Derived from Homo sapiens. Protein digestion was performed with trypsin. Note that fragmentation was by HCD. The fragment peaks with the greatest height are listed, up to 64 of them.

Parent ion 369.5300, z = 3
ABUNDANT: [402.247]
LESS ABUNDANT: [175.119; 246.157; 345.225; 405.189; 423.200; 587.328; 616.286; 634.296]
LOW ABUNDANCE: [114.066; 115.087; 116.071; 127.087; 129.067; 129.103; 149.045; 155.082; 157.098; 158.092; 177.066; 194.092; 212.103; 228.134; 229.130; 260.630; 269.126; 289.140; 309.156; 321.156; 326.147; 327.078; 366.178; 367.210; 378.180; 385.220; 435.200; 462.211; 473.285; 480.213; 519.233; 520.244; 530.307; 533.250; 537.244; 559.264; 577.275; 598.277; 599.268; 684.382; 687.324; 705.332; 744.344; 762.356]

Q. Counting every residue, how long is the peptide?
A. It contains 14 residues.

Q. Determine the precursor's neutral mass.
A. M = (m/z − 1.00728) × 3 = 1105.568 Da.

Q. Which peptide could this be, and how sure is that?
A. GPGPGGPGGAGVAR
Certainty: very strong
Other candidates: none close

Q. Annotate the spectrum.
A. 175.119 y1, 246.157 y2, 345.225 y3, 402.247 y4, 473.285 y5, 530.307 y6, 587.328 y7, 684.382 y8, 155.082 b2, 212.103 b3, 309.156 b4, 366.178 b5, 423.200 b6, 577.275 b8, 634.296 b9, 705.332 b10, 762.356 b11, 158.092 y1-NH3, 229.130 y2-NH3, 385.220 y4-NH3, 194.092 b3-H2O, 405.189 b6-H2O, 559.264 b8-H2O, 616.286 b9-H2O, 687.324 b10-H2O, 744.344 b11-H2O, 127.087 a2, 129.067 GA internal, 129.103 GV-CO internal, 157.098 GV internal, 228.134 AGV internal, 269.126 GPGG internal

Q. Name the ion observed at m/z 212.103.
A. You are looking at b3 at m/z 212.103, which corresponds to the first 3 residues (GPG), charge 1+.

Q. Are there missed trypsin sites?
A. Zero missed sites.

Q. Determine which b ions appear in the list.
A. b2, b3, b4, b5, b6, b8, b9, b10 and b11.